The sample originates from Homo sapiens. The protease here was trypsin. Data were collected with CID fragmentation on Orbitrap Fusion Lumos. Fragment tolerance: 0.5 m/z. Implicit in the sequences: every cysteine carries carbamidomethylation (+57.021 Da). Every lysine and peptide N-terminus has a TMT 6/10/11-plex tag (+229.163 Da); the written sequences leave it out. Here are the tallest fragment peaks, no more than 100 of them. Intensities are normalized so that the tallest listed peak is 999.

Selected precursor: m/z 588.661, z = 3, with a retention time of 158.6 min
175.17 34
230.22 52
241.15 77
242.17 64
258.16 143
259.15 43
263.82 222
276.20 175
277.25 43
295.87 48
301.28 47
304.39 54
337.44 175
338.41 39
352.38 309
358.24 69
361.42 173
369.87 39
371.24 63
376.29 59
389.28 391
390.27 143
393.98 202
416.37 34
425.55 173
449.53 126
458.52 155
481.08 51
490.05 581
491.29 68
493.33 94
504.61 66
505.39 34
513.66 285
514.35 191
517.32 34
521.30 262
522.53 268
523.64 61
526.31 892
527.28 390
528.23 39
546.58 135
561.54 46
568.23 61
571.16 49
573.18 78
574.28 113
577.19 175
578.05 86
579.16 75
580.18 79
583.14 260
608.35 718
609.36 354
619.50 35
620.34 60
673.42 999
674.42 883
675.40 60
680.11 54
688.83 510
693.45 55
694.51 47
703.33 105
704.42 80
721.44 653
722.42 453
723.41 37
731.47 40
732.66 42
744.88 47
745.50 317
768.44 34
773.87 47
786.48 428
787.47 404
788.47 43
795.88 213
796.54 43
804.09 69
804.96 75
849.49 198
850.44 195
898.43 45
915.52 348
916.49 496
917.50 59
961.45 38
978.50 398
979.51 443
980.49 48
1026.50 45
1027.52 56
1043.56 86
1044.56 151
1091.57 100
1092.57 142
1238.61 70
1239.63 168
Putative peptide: AGYSLQELFHLTR 99%
Elemental formula: C78[13C]4H127N20[15N]O22
Calculated monoisotopic mass: 1762.9569 Da
Share of listed intensity explained: 57%
Bond coverage: 12 of 12
Peak assignments: 175.17 y1 | 276.20 y2 | 389.28 y3 | 526.31 y4 | 263.82 y4^2+ | 673.42 y5 | 337.44 y5^2+ | 786.48 y6 | 393.98 y6^2+ | 915.52 y7 | 458.52 y7^2+ | 1043.56 y8 | 522.53 y8^2+ | 301.28 b1 | 358.24 b2 | 521.30 b3 | 608.35 b4 | 721.44 b5 | 361.42 b5^2+ | 849.49 b6 | 425.55 b6^2+ | 978.50 b7 | 490.05 b7^2+ | 1091.57 b8 | 546.58 b8^2+ | 1238.61 b9 | 688.83 b10^2+ | 744.88 b11^2+ | 795.88 b12^2+ | 258.16 y2-H2O | 371.24 y3-H2O | 768.44 y6-H2O | 703.33 b5-H2O | 493.33 a3 | 693.45 a5 | 390.27 y3 isotope | 527.28 y4 isotope | 609.36 b4 isotope